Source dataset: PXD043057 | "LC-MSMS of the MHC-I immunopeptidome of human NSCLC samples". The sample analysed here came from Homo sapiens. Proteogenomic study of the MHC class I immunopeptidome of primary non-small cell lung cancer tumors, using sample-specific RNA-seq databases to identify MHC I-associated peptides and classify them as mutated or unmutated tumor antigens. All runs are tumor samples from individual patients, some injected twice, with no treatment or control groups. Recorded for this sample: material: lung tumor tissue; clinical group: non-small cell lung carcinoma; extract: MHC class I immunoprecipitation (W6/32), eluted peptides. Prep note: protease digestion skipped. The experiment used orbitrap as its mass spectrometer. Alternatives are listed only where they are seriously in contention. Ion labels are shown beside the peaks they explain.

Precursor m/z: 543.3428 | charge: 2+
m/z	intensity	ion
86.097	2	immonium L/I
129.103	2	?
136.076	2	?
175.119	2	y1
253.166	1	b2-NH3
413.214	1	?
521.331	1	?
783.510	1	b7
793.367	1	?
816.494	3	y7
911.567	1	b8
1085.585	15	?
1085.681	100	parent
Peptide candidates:
  IRTITVVQR | 90%
Elemental formula: C47H88N16O13; Theoretical neutral mass: 1084.6717 Da; Error: -0.6 ppm; Share of listed intensity explained: 82%; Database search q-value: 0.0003; Measured neutral mass: 1084.671 Da